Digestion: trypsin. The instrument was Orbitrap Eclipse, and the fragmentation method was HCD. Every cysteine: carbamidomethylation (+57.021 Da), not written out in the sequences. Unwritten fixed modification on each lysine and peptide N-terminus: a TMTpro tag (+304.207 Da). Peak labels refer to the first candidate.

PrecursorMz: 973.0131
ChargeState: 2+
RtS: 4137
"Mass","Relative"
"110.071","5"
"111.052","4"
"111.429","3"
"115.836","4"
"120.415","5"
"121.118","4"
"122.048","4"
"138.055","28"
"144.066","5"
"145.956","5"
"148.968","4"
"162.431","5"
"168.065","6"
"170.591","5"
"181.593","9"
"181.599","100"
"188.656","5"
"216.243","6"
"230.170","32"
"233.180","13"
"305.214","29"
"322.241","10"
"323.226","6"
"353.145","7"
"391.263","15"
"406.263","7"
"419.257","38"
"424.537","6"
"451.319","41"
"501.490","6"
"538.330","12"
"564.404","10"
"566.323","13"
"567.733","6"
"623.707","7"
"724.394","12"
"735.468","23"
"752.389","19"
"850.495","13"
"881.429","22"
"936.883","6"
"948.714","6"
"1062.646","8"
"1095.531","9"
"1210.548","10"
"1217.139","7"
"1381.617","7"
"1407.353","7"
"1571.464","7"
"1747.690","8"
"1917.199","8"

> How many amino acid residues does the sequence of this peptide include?
A total of 12 residues.

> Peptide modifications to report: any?
No, nothing to report.

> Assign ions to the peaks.
305.21 whole tag, 391.26 a1, 419.26 b1, 451.32 y1, 538.33 a2, 564.40 y2, 566.32 b2, 724.39 a4, 735.47 y4, 752.39 b4, 850.50 y5, 881.43 b5, 1095.53 b7, 1210.55 b8, 1381.62 b10

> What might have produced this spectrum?
NFGEEVDDGNLK - 99%

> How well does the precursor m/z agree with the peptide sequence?
The calculated value is m/z 973.0116, and the resulting error is +1.6 ppm.

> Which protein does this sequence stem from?
Polyadenylate-binding protein (Pabpc4, Q6PHQ9), residues 197 to 208.

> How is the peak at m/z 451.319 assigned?
The peak at m/z 451.319 is assigned to y1, which represents the last residue (K), charge 1+.

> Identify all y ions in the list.
y1, y2, y4 and y5.